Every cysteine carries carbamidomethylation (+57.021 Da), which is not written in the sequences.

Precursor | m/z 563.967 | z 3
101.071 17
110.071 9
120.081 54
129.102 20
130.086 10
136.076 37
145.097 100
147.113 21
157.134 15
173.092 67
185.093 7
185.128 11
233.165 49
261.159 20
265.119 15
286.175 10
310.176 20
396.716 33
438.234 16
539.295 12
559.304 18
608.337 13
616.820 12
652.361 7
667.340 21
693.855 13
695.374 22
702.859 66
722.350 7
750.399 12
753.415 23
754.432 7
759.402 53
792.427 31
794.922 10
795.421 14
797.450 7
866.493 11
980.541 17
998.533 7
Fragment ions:
  110.07 imm(H)
  129.10 y1-H2O
  130.09 y1-NH3
  136.08 imm(Y)
  145.10 a2
  147.11 y1
  157.13 int. AI-CO
  173.09 b2
  185.13 int. AI
  286.18 b3
  310.18 y2
  438.23 y4
  559.30 y10²⁺
  616.82 y11²⁺
  652.36 y6
  667.34 y12²⁺
  693.86 y13-H2O²⁺
  702.86 y13²⁺
  750.40 y14-H2O²⁺
  753.42 y7
  759.40 y14²⁺
  794.92 y15²⁺
  795.42 y15²⁺ M+1
  866.49 y8
  980.54 y9
Peptide call: TAIATDHNITLTGAYK
ID confidence: 99%
Mods: none
Bonds covered: 13 of 15

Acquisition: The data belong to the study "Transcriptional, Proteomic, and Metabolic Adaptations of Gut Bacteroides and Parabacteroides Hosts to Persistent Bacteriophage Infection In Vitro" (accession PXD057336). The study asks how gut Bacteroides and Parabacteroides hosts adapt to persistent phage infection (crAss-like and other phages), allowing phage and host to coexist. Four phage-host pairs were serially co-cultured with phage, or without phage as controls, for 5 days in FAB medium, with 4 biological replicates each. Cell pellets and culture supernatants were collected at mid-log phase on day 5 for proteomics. Peptides were generated by digestion with trypsin. Peptides were fragmented with HCD and the spectra were recorded on Orbitrap Exploris 480.